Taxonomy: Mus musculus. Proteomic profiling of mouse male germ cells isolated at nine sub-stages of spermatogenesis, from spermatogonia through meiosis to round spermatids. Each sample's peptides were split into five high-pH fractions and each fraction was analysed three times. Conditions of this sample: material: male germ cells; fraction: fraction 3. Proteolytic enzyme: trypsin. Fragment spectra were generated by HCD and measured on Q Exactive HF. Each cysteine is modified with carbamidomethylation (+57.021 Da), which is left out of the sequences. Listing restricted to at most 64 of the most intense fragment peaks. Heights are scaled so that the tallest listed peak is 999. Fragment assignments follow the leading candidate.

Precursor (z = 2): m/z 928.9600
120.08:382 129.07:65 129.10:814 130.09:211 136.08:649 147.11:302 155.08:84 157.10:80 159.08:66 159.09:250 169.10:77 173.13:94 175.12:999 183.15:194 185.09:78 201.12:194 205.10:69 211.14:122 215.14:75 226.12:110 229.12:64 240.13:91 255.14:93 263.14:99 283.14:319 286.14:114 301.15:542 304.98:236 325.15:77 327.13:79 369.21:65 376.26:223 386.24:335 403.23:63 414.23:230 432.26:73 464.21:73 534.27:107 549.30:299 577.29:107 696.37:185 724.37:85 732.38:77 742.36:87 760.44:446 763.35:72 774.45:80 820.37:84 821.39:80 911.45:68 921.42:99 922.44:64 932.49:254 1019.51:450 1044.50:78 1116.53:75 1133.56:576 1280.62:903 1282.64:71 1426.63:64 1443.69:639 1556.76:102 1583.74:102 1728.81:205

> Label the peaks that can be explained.
y1 175.12
y3 403.23
y4 534.27
y6 760.44
y8 932.49
y9 1019.51
y10 1133.56
y11 1280.62
y12 1443.69
y13 1556.76
y15 1728.81
b3 301.15
b4 414.23
b5 577.29
b6 724.37
y10-NH3 1116.53
b2-NH3 169.10
b3-H2O 283.14
b7-NH3 821.39
a5 549.30
internal DI-CO 201.12
internal DI 229.12
internal GDI 286.14
immonium F 120.08
immonium Y 136.08

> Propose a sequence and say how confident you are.
KGDIYFNSGDLLMIDR
Estimated confidence: secure
Other candidates: n/a

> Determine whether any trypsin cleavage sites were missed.
Cleavage did not occur after K1; the total is 1.

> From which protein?
Long-chain fatty acid transport protein 2 (Slc27a2, O35488), residues 456 to 471.

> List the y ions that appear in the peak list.
y1, y3, y4, y6, y8, y9, y10, y11, y12, y13 and y15.